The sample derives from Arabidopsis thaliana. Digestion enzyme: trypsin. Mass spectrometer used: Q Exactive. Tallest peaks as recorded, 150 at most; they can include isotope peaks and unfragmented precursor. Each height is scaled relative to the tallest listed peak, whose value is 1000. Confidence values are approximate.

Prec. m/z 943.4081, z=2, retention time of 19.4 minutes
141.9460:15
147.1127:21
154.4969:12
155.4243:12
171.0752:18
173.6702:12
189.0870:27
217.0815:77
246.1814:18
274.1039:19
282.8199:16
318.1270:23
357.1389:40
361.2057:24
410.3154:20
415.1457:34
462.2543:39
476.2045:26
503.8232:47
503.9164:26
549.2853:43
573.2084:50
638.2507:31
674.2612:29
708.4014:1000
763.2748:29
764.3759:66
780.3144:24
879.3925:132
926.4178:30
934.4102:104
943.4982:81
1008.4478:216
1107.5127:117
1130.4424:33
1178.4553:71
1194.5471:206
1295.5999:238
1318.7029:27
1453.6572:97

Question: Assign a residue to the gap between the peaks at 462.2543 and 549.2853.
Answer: The separation is 87.0310, consistent with serine (S) at residue mass 87.0320.

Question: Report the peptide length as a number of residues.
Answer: Peptide length = 18 residues.

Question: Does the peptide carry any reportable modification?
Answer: No modification to report.

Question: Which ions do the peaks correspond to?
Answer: y12 (1295.5999); y9 (1008.4478); y11 (1194.5471); y8 (879.3925); y10 (1107.5127); prec-H2O++ (934.4102); y14 (1453.6572); b2 (217.0815); y7 (764.3759); b6-H2O (573.2084); y5 (549.2853); y4 (462.2543); b4-H2O (415.1457); b7-H2O (674.2612); a2 (189.0870); y3 (361.2057); b3 (318.1270); y1 (147.1127); int TDG (274.1039); y2 (246.1814)

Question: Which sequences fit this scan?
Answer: TDTDGTTSVEDTNSTDVK
How sure: 0.99
Alternatives: -

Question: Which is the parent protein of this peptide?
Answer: Ubiquitin carboxyl-terminal hydrolase 8 (UBP8, Q9C585), residues 629 to 646 (other genes whose proteins hold it: 3).